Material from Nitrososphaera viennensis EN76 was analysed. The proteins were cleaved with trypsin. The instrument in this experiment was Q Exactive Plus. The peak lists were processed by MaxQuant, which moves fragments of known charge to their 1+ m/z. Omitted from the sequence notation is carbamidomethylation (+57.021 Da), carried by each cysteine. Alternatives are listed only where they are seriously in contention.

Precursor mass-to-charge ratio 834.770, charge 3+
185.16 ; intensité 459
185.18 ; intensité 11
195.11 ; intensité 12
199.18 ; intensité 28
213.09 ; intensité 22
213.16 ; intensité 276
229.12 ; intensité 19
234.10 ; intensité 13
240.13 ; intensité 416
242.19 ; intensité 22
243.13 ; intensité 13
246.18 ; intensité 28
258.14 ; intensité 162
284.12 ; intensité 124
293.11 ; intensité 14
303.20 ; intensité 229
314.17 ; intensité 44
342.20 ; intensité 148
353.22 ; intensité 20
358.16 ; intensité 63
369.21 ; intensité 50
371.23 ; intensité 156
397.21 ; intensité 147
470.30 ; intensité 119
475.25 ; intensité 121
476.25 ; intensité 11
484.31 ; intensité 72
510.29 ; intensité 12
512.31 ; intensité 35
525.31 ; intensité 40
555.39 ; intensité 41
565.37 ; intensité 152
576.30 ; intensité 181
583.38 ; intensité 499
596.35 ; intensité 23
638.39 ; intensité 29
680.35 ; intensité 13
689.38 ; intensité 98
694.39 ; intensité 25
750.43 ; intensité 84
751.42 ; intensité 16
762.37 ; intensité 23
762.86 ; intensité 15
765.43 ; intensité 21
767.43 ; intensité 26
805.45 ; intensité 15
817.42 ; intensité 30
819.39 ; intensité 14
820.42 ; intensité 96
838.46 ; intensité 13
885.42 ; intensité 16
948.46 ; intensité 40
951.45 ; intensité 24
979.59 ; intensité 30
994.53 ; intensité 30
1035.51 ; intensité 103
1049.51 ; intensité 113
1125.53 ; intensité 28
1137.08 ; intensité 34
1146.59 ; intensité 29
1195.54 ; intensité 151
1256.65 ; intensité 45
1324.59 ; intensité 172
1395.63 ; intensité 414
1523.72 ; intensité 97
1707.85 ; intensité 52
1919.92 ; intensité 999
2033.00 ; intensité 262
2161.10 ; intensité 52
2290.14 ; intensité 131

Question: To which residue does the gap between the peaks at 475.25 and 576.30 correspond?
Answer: Observed 101.05, residue mass 101.05, matched to threonine (T).

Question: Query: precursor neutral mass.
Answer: Applying (m/z − 1.00728) × 3 yields 2501.288 Da.

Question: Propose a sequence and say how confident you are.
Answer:
1) VIEKLPDALKAECSQMITGDGVK: 0.99

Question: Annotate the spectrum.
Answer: y2 (246.18), y3 (303.20), y5 (475.25), y6 (576.30), y7 (689.38), y8 (820.42), y10 (1035.51), y11 (1195.54), y12 (1324.59), y13 (1395.63), y14 (1523.72), y14(2+) (762.37), y16 (1707.85), y18 (1919.92), y19 (2033.00), y20 (2161.10), y21 (2290.14), b2 (213.16), b3 (342.20), b4 (470.30), b5 (583.38), b9 (979.59), y18-H2O(2+) (951.45), y21-NH3(2+) (1137.08), b5-H2O (565.37), a2 (185.16), a5 (555.39), PD internal (213.09), EK-H2O internal (240.13), KL internal (242.19), IE internal (243.13), EK internal (258.14), PDA internal (284.12), IEK-H2O internal (353.22), IEK internal (371.23), LPDA internal (397.21), IEKL internal (484.31), PDALK internal (525.31)

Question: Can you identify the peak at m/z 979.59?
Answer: The identity of the m/z 979.59 peak is b9: the first 9 residues (VIEKLPDAL), charge 1+.

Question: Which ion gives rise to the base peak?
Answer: Peak m/z 1919.92 -> y18: the last 18 residues (PDALKAECSQMITGDGVK), charge 1+.

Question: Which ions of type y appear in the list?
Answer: y2, y3, y5, y6, y7, y8, y10, y11, y12, y13, y14, y16, y18, y19, y20 and y21.

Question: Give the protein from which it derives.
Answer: Alpha-D-phosphohexomutase (NVIE_015310, A0A060HRE7), residues 367 to 389.